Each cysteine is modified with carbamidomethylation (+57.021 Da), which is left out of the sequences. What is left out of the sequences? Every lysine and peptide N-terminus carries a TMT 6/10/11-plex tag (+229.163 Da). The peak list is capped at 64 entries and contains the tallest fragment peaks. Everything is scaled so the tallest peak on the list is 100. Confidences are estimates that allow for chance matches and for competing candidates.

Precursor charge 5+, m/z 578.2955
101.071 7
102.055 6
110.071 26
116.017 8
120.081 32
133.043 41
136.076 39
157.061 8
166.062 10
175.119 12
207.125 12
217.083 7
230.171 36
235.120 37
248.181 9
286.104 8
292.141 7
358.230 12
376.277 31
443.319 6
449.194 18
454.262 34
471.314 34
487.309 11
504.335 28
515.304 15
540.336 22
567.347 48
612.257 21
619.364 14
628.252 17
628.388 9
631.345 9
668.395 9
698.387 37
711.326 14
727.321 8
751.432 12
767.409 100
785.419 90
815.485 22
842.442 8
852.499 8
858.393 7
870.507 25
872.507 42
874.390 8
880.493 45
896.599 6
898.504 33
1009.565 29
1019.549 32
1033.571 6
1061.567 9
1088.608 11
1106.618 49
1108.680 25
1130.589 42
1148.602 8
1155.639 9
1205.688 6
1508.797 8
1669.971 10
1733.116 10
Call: SHLMSLYSACSSEVPHGPVDQK (prob. 99%)
Modifications: only the fixed ones | Calculated mass: 2886.4410 Da | Precursor mass error: +0.0 ppm | Explained intensity: 69% | Backbone bonds with an ion: 16 of 21 | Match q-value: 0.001 | Taxon: Homo sapiens
Annotated peaks:
- y1, 376.28
- y2, 504.34
- y3, 619.36
- y5, 815.49
- y6, 872.51
- y7, 1009.57
- y8, 1106.62
- y9, 1205.69
- y12, 1508.80
- b2, 454.26
- b3, 567.35
- b4, 698.39
- b5, 785.42
- b6, 898.50
- b7, 1061.57
- b8, 1148.60
- y2-NH3, 487.31
- y8-H2O, 1088.61
- b5-H2O, 767.41
- b6-H2O, 880.49
- b8-H2O, 1130.59
- a6, 870.51
- a7, 1033.57
- int PH-CO, 207.13
- int SE, 217.08
- int PH, 235.12
- int PHG, 292.14
- imm Q, 101.07
- imm E, 102.06
- imm H, 110.07
- imm C(cam), 133.04
- imm Y, 136.08
- cleaved tag, 230.17

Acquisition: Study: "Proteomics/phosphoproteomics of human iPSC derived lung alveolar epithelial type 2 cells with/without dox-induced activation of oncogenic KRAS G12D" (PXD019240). Sample species: Homo sapiens. Sample conditions: strain: iPSC line with NKX2-1 GFP and SFTPC tdTomato reporters; material: iPSC-derived alveolar epithelial type 2 cells; genotype: doxycycline-inducible KRAS G12D in AAVS1; extract: whole proteome; tmt mix: doxycycline vs vehicle. Proteins were proteolysed with trypsin. Note that the instrument was Q Exactive HF-X. Peaks come from MaxQuant's processed lists, in which most multiply charged fragments are given as 1+.